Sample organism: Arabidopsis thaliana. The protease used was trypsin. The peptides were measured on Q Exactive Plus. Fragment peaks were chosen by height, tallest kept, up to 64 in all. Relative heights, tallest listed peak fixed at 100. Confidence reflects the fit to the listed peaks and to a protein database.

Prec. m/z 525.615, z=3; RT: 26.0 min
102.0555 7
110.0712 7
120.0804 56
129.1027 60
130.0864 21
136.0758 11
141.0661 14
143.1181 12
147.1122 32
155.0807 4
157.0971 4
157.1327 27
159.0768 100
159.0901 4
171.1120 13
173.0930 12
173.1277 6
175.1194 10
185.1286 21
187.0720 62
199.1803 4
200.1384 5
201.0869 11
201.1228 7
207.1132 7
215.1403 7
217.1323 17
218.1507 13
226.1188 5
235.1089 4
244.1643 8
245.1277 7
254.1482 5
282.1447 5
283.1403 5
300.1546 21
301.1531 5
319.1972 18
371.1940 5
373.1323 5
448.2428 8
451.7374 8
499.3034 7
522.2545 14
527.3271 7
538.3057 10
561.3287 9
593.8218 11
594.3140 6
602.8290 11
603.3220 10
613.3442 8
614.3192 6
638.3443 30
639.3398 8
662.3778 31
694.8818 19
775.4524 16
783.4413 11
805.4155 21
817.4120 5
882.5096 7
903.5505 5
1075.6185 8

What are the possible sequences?
DALAEGDKITLETAK
Match confidence: near certain, 99%

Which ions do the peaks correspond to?
102.0555 -> imm E; 129.1027 -> y1-18; 130.0864 -> y1-17; 147.1122 -> y1; 155.0807 -> TA-18 internal; 157.1327 -> AL-28 internal; 159.0768 -> a2; 173.0930 -> TA internal; 185.1286 -> AL internal; 187.0720 -> b2; 200.1384 -> y2-18; 201.0869 -> AE internal; 201.1228 -> y2-17; 215.1403 -> IT internal; 218.1507 -> y2; 282.1447 -> b3-18; 300.1546 -> b3; 301.1531 -> GDK internal; 319.1972 -> y3; 371.1940 -> b4; 448.2428 -> y4; 538.3057 -> y10^2; 561.3287 -> y5; 593.8218 -> y11-18^2; 594.3140 -> y11-17^2; 602.8290 -> y11^2; 638.3443 -> y12^2; 662.3778 -> y6; 694.8818 -> y13^2; 775.4524 -> y7; 903.5505 -> y8; 1075.6185 -> y10

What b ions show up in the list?
b2, b3 and b4.

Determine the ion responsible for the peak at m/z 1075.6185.
The peak at m/z 1075.6185 belongs to y10, i.e. the last 10 residues (GDKITLETAK), charge 1+.

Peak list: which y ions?
y1, y2, y3, y4, y5, y6, y7, y8, y10, y11, y12 and y13.